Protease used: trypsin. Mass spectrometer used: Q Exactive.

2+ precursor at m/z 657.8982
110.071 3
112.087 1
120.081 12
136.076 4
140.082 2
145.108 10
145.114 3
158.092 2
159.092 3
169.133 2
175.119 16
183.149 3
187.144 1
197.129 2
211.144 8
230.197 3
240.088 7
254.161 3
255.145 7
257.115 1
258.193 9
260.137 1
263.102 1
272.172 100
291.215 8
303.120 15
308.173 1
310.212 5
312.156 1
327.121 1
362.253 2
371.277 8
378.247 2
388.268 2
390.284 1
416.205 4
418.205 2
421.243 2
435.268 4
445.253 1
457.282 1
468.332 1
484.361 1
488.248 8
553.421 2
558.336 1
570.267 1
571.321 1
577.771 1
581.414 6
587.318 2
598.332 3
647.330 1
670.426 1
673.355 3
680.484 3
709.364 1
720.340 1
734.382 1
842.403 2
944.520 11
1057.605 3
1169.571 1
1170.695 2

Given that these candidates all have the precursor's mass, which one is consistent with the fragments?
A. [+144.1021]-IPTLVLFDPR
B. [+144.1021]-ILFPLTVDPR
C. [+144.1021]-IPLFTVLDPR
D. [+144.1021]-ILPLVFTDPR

Option D: [+144.1021]-ILPLVFTDPR. The counts of b and y ions that match are 4 for A, 7 for B, 5 for C and 11 for D.

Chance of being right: 99%
Peak identities:
- immonium R-NH3, 112.087
- immonium F, 120.081
- tag ion, 145.108
- y(1)-NH3, 158.092
- y(1), 175.119
- internal LP-CO, 183.149
- internal LP, 211.144
- a(1), 230.197
- y(2)-H2O, 254.161
- y(2)-NH3, 255.145
- b(1), 258.193
- y(2), 272.172
- internal PLV, 310.212
- b(2), 371.277
- internal PLVF, 457.282
- b(3), 468.332
- y(4), 488.248
- a(4), 553.421
- b(4), 581.414
- internal PLVFTD, 673.355
- b(5), 680.484
- y(6), 734.382
- y(8), 944.520
- y(9), 1057.605